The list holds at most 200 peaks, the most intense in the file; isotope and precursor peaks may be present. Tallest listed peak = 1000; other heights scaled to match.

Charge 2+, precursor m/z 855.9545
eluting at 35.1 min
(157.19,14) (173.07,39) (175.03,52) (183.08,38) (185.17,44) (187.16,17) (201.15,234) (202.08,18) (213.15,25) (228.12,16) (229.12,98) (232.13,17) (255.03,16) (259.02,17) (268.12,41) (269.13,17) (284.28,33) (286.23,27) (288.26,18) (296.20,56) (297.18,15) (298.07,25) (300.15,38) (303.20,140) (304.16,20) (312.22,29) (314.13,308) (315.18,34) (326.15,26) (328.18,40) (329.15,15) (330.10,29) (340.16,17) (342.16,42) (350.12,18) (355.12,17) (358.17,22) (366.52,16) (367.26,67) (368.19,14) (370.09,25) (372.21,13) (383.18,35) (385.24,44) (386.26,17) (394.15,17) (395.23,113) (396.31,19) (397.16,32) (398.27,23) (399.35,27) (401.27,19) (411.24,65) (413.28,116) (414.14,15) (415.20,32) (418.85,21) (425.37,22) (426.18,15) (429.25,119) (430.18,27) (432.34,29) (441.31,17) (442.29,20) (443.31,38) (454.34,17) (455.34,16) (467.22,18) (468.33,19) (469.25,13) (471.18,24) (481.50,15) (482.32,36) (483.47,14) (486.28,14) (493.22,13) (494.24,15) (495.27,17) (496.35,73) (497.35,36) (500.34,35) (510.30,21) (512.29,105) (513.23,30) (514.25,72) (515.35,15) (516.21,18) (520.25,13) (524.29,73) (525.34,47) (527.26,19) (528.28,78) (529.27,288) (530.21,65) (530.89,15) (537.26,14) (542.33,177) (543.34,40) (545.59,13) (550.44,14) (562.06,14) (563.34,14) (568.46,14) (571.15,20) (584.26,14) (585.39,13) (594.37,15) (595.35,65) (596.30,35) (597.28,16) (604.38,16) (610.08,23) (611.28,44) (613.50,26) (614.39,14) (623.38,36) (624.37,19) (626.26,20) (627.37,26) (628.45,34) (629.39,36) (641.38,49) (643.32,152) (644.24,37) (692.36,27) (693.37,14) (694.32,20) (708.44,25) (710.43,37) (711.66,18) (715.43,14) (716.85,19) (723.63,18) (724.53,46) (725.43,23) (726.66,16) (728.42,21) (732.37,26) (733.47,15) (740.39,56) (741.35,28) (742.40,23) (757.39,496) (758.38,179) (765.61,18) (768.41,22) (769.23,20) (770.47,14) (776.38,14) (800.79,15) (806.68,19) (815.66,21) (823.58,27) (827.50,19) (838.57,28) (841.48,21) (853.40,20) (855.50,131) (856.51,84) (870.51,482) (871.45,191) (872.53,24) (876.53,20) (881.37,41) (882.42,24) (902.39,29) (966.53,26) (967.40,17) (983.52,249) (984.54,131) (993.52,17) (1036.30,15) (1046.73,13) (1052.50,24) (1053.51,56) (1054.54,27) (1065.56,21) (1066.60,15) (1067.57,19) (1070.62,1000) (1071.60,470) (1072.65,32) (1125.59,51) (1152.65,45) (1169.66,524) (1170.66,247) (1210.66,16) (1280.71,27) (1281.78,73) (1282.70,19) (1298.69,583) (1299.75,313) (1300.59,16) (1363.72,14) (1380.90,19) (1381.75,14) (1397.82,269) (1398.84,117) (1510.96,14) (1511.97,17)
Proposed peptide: EAIVEVSLINNPEQR
Match confidence: confident
Other candidates: nothing close
Modifications: none
Error: -0.2 ppm
Intensity explained: 67%
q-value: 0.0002
Observed mass: 1709.894 Da
Stretches of unproven order: E1-A2, Q14-R15
Labelled peaks: a2 = 173.07 | b2-H2O = 183.08 | b2 = 201.15 | b3-H2O = 296.20 | y2 = 303.20 | b3 = 314.13 | a4 = 385.24 | b4-H2O = 395.23 | b4-H2O iso1 = 396.31 | b4 = 413.28 | b4 iso1 = 414.14 | y3-NH3 = 415.20 | y3 = 432.34 | y4-NH3 = 512.29 | y4-NH3 iso1 = 513.23 | a5 = 514.25 | b5-H2O = 524.29 | y4 = 529.27 | y4 iso1 = 530.21 | b5 = 542.33 | b5 iso1 = 543.34 | b6-H2O = 623.38 | b6-H2O iso1 = 624.37 | b6 = 641.38 | y5 = 643.32 | y5 iso1 = 644.24 | b7-H2O = 710.43 | b7 = 728.42 | y6-NH3 = 740.39 | y6-NH3 iso1 = 741.35 | y6 = 757.39 | y6 iso1 = 758.38 | b8-H2O = 823.58 | b8 = 841.48 | y7 = 870.51 | y7 iso1 = 871.45 | y8-NH3 = 966.53 | y8-NH3 iso1 = 967.40 | y8 = 983.52 | y8 iso1 = 984.54 | y9-H2O = 1052.50 | y9 = 1070.62 | y9 iso1 = 1071.60 | y10-NH3 = 1152.65 | y10 = 1169.66 | y10 iso1 = 1170.66 | y11-H2O = 1280.71 | y11 = 1298.69 | y11 iso1 = 1299.75 | y12 = 1397.82 | y12 iso1 = 1398.84

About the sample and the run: Sample conditions: organism: enrichment culture (Acetobacterium wieringae and Comamonas sp.); material: cells; medium: H2/bicarbonate minimal medium; treatment: no isoprene; time: 10 days. The peptides come from proteins digested with trypsin. Fragmentation was carried out by HCD, with Orbitrap Fusion Lumos as the instrument. Fragment masses are of low resolution, good to about 0.5 m/z.